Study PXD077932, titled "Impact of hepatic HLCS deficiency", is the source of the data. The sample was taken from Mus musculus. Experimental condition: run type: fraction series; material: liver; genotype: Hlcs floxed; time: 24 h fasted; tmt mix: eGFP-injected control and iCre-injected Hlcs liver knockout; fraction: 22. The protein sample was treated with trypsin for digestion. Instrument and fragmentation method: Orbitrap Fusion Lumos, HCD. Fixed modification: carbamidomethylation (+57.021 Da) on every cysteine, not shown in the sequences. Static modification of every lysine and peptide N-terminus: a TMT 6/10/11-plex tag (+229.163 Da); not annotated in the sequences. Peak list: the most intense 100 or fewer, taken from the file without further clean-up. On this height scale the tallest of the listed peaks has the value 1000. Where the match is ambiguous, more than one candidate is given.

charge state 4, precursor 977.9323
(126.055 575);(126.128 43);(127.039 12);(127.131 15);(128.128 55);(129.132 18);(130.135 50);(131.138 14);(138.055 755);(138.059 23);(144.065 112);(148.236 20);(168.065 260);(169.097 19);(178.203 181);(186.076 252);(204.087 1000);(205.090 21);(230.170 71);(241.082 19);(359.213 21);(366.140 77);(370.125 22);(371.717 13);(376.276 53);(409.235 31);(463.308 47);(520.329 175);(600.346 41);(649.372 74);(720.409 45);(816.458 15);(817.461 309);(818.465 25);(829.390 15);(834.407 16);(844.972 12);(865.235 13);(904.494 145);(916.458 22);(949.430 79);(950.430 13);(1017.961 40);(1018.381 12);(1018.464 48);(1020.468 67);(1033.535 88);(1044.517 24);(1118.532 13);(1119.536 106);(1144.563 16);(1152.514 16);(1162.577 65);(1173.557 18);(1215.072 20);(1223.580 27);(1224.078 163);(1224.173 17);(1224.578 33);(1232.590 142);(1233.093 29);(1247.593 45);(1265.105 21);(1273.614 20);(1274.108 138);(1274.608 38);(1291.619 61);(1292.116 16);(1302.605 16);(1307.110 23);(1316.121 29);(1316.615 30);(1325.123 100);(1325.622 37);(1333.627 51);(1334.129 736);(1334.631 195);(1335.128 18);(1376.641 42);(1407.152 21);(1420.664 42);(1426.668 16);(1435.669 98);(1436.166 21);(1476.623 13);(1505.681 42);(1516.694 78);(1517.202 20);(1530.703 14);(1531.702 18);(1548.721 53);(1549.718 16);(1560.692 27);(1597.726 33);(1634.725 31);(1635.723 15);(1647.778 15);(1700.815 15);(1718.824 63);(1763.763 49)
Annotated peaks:
m/z 376.276: y_1 +K
m/z 463.308: y_2 +S
m/z 520.329: y_3 +G
m/z 649.372: y_4 +E
m/z 720.409: y_5 +A
m/z 817.461: y_6 +P
m/z 409.235: y_6 2+
m/z 904.494: y_7 +S
m/z 1033.535: y_8 +E
m/z 1162.577: y_9 +E
m/z 1291.619: y_10 +E
m/z 1420.664: y_11 +E
m/z 1548.721: y_12 +Q
m/z 1647.778: y_13 +V
m/z 1718.824: y_14 +A
m/z 359.213: b_1 +E
m/z 916.458: b_7
m/z 1044.517: b_8 +Q
m/z 1173.557: b_9 +E
m/z 1302.605: b_10 +E
m/z 1560.692: b_12 +EE
m/z 1144.563: y_9-H2O
m/z 1273.614: y_10-H2O
m/z 1530.703: y_12-H2O
m/z 1531.702: y_12-NH3
m/z 1700.815: y_14-H2O
m/z 1274.608: a_10
m/z 138.055: HexNAc fragment
m/z 144.065: HexNAc fragment
m/z 168.065: HexNAc-2H2O
m/z 186.076: HexNAc-H2O
m/z 204.087: HexNAc
m/z 366.140: HexHexNAc
m/z 1232.590: Y0 2+
m/z 1334.129: Y1 2+
m/z 1407.152: Y1+Fuc 2+
m/z 1435.669: Y2 2+
m/z 1516.694: Y3 2+
m/z 1597.726: Y4 2+
m/z 169.097: PA internal
m/z 230.170: cleaved tag
m/z 126.128: reporter ion
m/z 127.131: reporter ion
m/z 128.128: reporter ion
m/z 129.132: reporter ion
m/z 130.135: reporter ion
m/z 131.138: reporter ion
m/z 205.090: HexNAc isotope
m/z 818.465: y_6 isotope
m/z 1233.093: Y0 2+ isotope
m/z 1334.631: Y1 2+ isotope
m/z 1335.128: Y1 2+ 2nd isotope
m/z 1436.166: Y2 2+ isotope
m/z 1517.202: Y3 2+ isotope
m/z 1549.718: y_12 isotope
Proposed peptide: EN(+1444.53)GTDAVQEEEESPAEGSK
Confidence: probable, 90%
Modified residues: an N-glycan of composition HexNAc4Hex3Fuc1 on N2
Elemental formula: C151[13C]8H256N28[15N]2O82
Error: +0.2 ppm
Intensity explained: 71%
Cleavages seen: 15 of 18
From protein: Hypoxia up-regulated protein 1 (Hyou1, Q9JKR6)
Position in protein: 595-613
Taxon: Mus musculus
Measured neutral mass: 3907.700 Da
Order not shown by the fragments: N2-D5